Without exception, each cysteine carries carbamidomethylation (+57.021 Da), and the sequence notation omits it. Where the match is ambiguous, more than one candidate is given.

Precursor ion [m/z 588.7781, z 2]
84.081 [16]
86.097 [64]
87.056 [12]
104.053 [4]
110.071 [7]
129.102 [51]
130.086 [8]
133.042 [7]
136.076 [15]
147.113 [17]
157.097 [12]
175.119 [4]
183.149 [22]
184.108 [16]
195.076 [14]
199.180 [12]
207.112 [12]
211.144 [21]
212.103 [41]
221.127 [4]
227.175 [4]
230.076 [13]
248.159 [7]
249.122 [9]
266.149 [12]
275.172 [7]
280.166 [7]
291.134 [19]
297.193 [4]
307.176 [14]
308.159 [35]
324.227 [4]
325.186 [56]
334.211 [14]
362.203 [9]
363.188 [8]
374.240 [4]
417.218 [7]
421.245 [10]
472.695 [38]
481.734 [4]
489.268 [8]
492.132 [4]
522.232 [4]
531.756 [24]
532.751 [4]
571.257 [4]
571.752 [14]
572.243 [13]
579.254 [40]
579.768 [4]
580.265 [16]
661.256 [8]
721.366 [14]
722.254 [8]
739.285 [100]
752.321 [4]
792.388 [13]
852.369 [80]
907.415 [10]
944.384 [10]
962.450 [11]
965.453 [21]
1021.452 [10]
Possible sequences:
  NPLICGCNTK (confident, 99%)
Molecular formula: C47H81N15O16S2
Precursor error: -0.9 ppm
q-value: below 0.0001
Order not shown by the fragments: none
Assignments:
- y6, 739.29
- y7, 852.37
- imm. L/I, 86.10
- b3, 325.19
- y1-H2O, 129.10
- b2, 212.10
- y5, 579.25
- b3-NH3, 308.16
- y9++, 531.76
- PL-CO internal, 183.15
- y8, 965.45
- PL internal, 211.14
- y1, 147.11
- imm. K-NH3, 84.08
- a2, 184.11
- precursor-NH3++, 580.27
- b2-NH3, 195.08
- b3-H2O, 307.18
- a1, 87.06
- LI-CO internal, 199.18
- b4-NH3, 421.25
- y3, 362.20
- y6-NH3, 722.25
- y1-NH3, 130.09
- imm. C(cam), 133.04
- y2, 248.16
- y4, 522.23
- a3, 297.19
- LI internal, 227.18
- precursor-H2O++, 579.77
- CGCN internal, 492.13
- PLI internal, 324.23

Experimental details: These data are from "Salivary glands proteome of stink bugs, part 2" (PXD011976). Source organism: Nezara viridula. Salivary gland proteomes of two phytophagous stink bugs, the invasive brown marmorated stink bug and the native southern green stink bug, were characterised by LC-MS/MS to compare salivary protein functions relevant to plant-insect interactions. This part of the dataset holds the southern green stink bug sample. Recorded for this sample: material: salivary glands; sex and stage: mature female; extract: soluble protein extract, trypsin digest. The digestion used trypsin. Acquisition instrument: Q Exactive Plus.